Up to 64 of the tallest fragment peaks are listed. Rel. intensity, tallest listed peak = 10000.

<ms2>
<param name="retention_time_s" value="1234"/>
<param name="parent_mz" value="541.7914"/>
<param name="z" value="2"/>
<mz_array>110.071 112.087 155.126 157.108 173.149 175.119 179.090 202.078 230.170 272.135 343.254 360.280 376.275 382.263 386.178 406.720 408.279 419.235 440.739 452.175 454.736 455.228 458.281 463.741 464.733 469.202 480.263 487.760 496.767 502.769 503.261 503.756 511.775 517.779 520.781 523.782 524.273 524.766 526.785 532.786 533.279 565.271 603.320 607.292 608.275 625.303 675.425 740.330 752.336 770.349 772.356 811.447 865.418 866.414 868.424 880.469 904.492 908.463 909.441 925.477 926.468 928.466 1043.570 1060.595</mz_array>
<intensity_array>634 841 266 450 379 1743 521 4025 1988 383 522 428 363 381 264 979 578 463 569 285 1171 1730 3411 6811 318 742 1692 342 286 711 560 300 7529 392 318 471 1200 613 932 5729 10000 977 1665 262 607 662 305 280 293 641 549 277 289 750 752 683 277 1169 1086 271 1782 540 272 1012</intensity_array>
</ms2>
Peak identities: no ion series assigned
Likeliest peptide: none found

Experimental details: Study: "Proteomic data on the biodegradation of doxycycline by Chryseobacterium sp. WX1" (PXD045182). The sample derives from Chryseobacterium sp. P567. Sample conditions: strain: WX1; material: cells; time: 24 h; medium: doxycycline degradation medium. Proteolysis: trypsin. Spectra from Orbitrap Exploris 480, fragmentation method HCD.